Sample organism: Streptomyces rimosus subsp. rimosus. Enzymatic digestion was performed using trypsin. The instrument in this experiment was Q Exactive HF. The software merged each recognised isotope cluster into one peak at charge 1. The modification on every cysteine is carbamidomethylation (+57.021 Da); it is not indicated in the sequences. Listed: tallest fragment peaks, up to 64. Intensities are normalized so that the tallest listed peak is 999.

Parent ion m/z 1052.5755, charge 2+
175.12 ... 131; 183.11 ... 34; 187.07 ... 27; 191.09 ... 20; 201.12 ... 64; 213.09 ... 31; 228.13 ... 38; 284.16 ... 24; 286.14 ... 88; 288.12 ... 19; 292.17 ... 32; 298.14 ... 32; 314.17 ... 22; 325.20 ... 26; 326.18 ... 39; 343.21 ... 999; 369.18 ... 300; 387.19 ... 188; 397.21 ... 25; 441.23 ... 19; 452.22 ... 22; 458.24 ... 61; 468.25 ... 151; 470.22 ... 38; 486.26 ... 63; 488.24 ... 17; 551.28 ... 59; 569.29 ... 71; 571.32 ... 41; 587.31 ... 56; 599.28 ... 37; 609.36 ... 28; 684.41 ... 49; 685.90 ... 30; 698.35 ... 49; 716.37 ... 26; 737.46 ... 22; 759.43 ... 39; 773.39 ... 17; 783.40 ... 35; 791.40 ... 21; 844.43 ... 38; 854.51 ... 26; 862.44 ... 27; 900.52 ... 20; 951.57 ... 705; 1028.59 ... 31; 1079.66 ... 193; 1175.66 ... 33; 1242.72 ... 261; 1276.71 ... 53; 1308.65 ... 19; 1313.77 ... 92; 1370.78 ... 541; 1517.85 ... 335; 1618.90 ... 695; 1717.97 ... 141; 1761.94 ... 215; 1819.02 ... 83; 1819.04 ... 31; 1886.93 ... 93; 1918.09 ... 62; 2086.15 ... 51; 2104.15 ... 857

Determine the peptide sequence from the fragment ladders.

Converting the precursor at m/z 1052.5755 (2+) to neutral mass gives 2103.136 Da.

Beginning at water plus a proton (19.018), read the y ions from the C-terminus:
y1 175.12: +156.10 = R
y3 343.21: +168.09 = a mass that would fit A + P
y4 458.24: +115.03 = D
y5 571.32: +113.08 = L/I
y6 684.41: +113.09 = L/I
y8 854.51: +170.10 = a mass that would fit A + V, or G + L/I
y9 951.57: +97.06 = P
y10 1079.66: +128.09 = K
y11 1242.72: +163.06 = Y
y12 1313.77: +71.05 = A
y13 1370.78: +57.01 = G
y14 1517.85: +147.07 = F
y15 1618.90: +101.05 = T
y16 1717.97: +99.07 = V
y17 1819.02: +101.05 = T
y18 1918.09: +99.07 = V
Taking the last y ion from MH+ leaves 186.05 = a mass that would fit A + D, or E + G

b ladder as read from the N-terminus, with a proton (1.007) as the base:
b 187.07: +186.06 = a mass that would fit W, or A + D, or E + G
b 286.14: +99.07 = V
b 387.19: +101.05 = T
b 486.26: +99.07 = V
b 587.31: +101.05 = T
b 791.40: +204.09 = a mass that would fit F + G
b 862.44: +71.04 = A
b 1761.94: +899.50 = a gap of unknown composition
Gap from the last b ion to MH+ - H2O: 324.19 = a gap of unknown composition

The steps fix <186.06>VTVTFGAYKP<170.10>LLD<168.09>R, where a mass stands for residues that they leave open. Leu and Ile weigh the same, so both are written L.

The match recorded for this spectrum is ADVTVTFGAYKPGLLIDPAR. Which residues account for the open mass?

186.06 Da is AD, whose residues add up to 186.064.
170.10 Da is GL, whose residues add up to 170.106.
168.09 Da is PA, whose residues add up to 168.090.
Total: 2103.136 Da calculated, 2103.136 Da from the precursor.

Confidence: 99%
Fragment matches: 175.12 = y1+ | 343.21 = y3+ | 458.24 = y4+ | 571.32 = y5+ | 684.41 = y6+ | 854.51 = y8+ | 951.57 = y9+ | 1079.66 = y10+ | 1242.72 = y11+ | 1313.77 = y12+ | 1370.78 = y13+ | 685.90 = y13++ | 1517.85 = y14+ | 759.43 = y14++ | 1618.90 = y15+ | 1717.97 = y16+ | 1819.02 = y17+ | 1918.09 = y18+ | 187.07 = b2+ | 286.14 = b3+ | 387.19 = b4+ | 486.26 = b5+ | 587.31 = b6+ | 791.40 = b8+ | 862.44 = b9+ | 1761.94 = b17+ | 325.20 = y3-H2O+ | 326.18 = y3-NH3+ | 369.18 = b4-H2O+ | 468.25 = b5-H2O+ | 569.29 = b6-H2O+ | 716.37 = b7-H2O+ | 773.39 = b8-H2O+ | 844.43 = b9-H2O+ | 2104.15 = parent+ | 183.11 = int. VT-H2O | 201.12 = int. VT | 213.09 = int. DP | 292.17 = int. YK | 397.21 = int. IDPA | 609.36 = int. PGLLID